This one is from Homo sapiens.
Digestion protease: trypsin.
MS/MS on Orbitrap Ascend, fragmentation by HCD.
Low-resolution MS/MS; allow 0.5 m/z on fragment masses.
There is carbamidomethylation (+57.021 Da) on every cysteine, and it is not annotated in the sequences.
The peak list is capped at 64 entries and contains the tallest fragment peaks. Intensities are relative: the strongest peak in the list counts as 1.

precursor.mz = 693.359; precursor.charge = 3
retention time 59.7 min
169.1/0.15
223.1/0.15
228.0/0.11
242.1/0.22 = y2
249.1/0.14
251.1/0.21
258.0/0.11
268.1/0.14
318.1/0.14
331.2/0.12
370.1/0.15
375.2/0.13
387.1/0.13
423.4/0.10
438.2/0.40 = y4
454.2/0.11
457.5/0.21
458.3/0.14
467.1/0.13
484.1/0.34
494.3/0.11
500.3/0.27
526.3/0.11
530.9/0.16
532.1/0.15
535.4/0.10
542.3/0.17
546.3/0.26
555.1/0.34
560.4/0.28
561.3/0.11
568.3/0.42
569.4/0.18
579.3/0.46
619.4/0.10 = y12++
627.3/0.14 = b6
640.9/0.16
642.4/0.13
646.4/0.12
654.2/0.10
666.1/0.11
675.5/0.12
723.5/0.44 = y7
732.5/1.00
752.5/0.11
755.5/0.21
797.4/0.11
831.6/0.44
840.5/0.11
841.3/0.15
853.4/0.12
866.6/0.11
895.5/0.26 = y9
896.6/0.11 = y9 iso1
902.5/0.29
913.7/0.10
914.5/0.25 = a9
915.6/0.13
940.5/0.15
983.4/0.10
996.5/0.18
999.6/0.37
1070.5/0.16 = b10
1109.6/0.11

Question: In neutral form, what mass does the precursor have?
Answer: Taking the proton mass 1.00728 off the m/z and then multiplying by 3 gives 2077.055 Da.

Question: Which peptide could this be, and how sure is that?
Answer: K[Label:13C(6)15N(2)]ACGDSTLTQITAGLDPVGR[Label:13C(6)15N(4)]
Confidence in the match: very strong, 99%
Lower-ranked matches: none found